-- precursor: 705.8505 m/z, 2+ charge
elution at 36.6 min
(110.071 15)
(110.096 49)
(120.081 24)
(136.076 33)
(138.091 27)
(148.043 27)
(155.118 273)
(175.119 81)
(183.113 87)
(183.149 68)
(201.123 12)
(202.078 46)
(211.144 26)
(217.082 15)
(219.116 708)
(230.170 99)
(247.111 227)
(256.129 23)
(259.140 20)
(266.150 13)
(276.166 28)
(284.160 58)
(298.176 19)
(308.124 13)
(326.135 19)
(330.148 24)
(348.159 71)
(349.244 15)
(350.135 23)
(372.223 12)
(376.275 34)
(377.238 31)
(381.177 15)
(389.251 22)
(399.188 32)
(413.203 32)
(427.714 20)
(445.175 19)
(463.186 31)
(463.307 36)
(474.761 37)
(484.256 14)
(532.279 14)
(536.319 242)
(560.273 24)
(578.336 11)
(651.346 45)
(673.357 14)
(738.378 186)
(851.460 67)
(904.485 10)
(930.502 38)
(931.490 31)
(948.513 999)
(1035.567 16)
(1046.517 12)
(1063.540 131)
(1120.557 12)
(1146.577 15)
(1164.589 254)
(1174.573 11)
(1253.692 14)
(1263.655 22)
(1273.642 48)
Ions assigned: 175.119 y1 +R | 276.166 y2 +T | 389.251 y3 +L | 536.319 y4 +F | 651.346 y5 +D | 738.378 y6 +S | 851.460 y7 +I | 948.513 y8 +P | 474.761 y8^2+ | 1063.540 y9 +D | 532.279 y9^2+ | 1164.589 y10 +T | 1263.655 y11 +V | 247.111 b2 +M[+15.9949]V | 348.159 b3 +T | 463.186 b4 +D | 259.140 y2-NH3 | 372.223 y3-NH3 | 930.502 y8-H2O | 931.490 y8-NH3 | 1046.517 y9-NH3 | 1146.577 y10-H2O | 183.113 b2-CH4SO | 284.160 b3-CH4SO | 330.148 b3-H2O | 399.188 b4-CH4SO | 445.175 b4-H2O | 219.116 a2 | 183.149 internal-PI-CO | 201.123 internal-VT | 211.144 internal-PI | 217.082 internal-TD | 298.176 internal-PIS | 350.135 internal-SDF | 413.203 internal-VTDP | 560.273 internal-PISDF | 673.357 internal-PISDFL | 120.081 F immonium
Interpretation: M[+15.9949]VTDPISDFLTR, high
Molecular formula: C61H99N15O21S
Calculated mass: 1409.6861 Da
Share of listed intensity explained: 80%
Bond coverage: 11 of 11
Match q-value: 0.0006
Neutral mass: 1409.686 Da

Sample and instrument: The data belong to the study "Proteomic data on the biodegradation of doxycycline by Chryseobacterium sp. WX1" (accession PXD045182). Source species: Chryseobacterium sp. P567. Digestion enzyme: trypsin. The spectra come from Orbitrap Exploris 480, and fragmentation was by HCD.